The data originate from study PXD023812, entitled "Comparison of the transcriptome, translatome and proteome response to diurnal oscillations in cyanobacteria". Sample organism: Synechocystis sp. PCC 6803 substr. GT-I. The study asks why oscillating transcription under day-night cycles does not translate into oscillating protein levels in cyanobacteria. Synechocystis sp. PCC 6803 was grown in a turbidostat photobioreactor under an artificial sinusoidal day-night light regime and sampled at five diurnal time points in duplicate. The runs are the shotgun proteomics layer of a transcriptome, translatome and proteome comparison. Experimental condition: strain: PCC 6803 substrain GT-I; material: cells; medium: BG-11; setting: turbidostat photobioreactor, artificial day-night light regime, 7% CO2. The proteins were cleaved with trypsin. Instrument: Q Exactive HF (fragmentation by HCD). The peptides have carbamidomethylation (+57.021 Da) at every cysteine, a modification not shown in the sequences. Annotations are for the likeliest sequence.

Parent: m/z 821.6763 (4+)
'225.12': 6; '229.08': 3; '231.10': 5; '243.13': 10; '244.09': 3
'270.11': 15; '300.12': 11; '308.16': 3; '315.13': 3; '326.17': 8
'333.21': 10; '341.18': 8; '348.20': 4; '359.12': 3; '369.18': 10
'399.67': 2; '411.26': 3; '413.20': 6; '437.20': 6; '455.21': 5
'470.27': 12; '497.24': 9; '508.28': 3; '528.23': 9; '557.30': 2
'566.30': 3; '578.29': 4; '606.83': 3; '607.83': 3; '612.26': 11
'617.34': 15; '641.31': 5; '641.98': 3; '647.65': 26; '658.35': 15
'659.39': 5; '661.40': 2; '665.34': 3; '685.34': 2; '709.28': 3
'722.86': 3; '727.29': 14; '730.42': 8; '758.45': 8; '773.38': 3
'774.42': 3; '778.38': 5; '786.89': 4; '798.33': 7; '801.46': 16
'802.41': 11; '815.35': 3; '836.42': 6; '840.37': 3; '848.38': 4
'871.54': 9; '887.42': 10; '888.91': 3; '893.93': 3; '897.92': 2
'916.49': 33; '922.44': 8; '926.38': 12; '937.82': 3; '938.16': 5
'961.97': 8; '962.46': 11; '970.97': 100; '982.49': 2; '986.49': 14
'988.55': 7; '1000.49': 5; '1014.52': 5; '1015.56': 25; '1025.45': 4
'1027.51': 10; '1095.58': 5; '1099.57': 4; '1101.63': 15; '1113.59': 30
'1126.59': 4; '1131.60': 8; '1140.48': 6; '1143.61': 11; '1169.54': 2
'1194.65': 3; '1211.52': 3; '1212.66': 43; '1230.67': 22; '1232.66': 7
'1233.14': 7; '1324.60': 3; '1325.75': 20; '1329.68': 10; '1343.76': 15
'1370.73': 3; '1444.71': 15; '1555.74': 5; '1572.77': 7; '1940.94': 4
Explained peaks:
* 333.21 = y3
* 470.27 = y4
* 617.34 = y5
* 730.42 = y6
* 801.46 = y7
* 916.49 = y8
* 1015.56 = y9
* 508.28 = y9++
* 1143.61 = y10
* 607.83 = y11++
* 1329.68 = y12
* 665.34 = y12++
* 1444.71 = y13
* 722.86 = y13++
* 1572.77 = y14
* 786.89 = y14++
* 836.42 = y15++
* 893.93 = y16++
* 922.44 = y17++
* 1940.94 = y18
* 970.97 = y18++
* 647.65 = y18+++
* 1027.51 = y19++
* 685.34 = y19+++
* 937.82 = y26+++
* 1014.52 = y28+++
* 243.13 = b2
* 1131.60 = b10
* 566.30 = b10++
* 1230.67 = b11
* 1343.76 = b12
* 1126.59 = y10-NH3
* 1555.74 = y14-NH3
* 778.38 = y14-NH3++
* 961.97 = y18-H2O++
* 962.46 = y18-NH3++
* 225.12 = b2-H2O
* 326.17 = b3-H2O
* 455.21 = b4-H2O
* 802.41 = b7-H2O
* 1113.59 = b10-H2O
* 557.30 = b10-H2O++
* 1212.66 = b11-H2O
* 606.83 = b11-H2O++
* 1325.75 = b12-H2O
* 231.10 = internal TE
* 244.09 = internal QD
* 270.11 = internal PGD
* 315.13 = internal DAQ
* 348.20 = internal PLH
* 359.12 = internal QDD
* 369.18 = internal PGDV
* 411.26 = internal PTLV
* 497.24 = internal PGDVQ
* 612.26 = internal PGDVQD
* 938.16 = y26+++ 13C
Matches:
  ELTEPLHPTLVLPGDVQDDAQVDALFHSVK | almost certain
Molecular formula: C147H231N37O48
Calculated monoisotopic mass: 3282.6772 Da
Precursor mass error: -0.3 ppm
Bonds covered: 20 of 29
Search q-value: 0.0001
Species: Synechocystis sp.
Precursor neutral mass: 3282.676 Da
Order taken from the database: E1-L2, T3-E4, P5-L10, S28-K30